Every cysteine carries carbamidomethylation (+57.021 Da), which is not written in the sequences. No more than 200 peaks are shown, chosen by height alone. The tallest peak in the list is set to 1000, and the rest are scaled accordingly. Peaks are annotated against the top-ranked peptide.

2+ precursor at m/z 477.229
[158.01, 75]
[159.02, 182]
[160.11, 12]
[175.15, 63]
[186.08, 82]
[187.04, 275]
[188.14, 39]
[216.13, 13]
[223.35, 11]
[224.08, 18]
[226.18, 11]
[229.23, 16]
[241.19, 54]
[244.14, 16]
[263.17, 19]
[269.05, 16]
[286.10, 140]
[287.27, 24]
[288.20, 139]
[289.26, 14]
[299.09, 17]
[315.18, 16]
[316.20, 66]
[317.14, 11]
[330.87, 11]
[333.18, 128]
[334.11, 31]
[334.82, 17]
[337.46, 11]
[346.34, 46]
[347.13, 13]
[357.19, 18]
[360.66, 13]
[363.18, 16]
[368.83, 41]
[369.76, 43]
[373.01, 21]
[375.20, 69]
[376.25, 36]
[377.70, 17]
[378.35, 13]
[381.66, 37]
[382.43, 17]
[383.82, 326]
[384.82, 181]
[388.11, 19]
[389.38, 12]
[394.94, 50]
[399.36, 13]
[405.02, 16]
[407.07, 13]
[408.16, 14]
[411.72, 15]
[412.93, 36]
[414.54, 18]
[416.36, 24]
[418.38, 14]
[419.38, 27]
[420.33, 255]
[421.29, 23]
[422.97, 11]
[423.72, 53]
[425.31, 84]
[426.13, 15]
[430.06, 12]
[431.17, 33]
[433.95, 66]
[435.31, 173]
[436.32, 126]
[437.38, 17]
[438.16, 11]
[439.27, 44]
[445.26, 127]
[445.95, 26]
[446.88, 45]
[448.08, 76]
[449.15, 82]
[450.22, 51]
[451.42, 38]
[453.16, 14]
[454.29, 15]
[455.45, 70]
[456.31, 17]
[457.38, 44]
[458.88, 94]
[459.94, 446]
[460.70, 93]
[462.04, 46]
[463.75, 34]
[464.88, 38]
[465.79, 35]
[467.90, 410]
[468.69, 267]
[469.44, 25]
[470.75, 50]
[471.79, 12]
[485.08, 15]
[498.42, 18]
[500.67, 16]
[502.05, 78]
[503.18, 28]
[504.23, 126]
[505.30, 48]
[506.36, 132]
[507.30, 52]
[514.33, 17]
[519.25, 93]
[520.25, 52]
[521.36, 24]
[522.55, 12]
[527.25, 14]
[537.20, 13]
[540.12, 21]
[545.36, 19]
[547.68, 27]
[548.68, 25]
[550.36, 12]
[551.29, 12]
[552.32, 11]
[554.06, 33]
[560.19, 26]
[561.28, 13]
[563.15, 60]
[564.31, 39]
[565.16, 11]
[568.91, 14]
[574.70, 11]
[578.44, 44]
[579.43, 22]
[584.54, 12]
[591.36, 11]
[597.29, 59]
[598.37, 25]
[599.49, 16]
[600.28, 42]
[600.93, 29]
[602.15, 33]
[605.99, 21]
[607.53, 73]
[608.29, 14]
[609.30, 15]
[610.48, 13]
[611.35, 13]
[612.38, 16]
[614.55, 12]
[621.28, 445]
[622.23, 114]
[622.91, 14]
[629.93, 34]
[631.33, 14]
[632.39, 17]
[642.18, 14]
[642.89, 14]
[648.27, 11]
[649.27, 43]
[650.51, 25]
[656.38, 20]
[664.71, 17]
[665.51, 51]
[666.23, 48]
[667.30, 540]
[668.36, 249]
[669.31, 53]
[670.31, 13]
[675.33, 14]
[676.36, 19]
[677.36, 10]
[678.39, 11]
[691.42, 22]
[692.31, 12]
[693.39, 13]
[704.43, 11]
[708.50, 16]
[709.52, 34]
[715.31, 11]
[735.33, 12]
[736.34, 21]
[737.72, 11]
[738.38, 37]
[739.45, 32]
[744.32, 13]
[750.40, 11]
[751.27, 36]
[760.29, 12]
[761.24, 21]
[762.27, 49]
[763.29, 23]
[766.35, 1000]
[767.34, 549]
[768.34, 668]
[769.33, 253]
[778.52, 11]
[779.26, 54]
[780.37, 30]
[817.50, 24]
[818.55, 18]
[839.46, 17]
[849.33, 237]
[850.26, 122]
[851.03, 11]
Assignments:
y1	175.15
y2	288.20
y3	435.31
y4	506.36
y5	621.28
y6	768.34
y7++	420.33
b2	186.08
b3	333.18
b4	448.08
b5	519.25
b6	666.23
b7	779.26
b3-NH3	316.20
b4-NH3	431.17
b6-NH3	649.27
prec-H2O++	467.90
y4 13C	507.30
y5 13C	622.23
y6 13C	769.33
b7 13C	780.37
Possible identities:
1. NAM[+15.9949]DAFLR (secure)
Calculated mass: 952.4437 Da; Share of listed intensity explained: 27%; Taxon: Ceratopteris richardii; Residues whose order the peaks leave open: none

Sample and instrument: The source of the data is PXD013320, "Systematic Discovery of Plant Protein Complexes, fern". The biological source of the sample is Ceratopteris richardii. Conditions of this sample: run type: fraction series; material: frond extract; extract: native extract, size exclusion chromatography. Enzymatic digestion was performed using trypsin. Mass spectrometer used: Orbitrap Fusion. The fragment scans are low resolution (about ±0.5 m/z).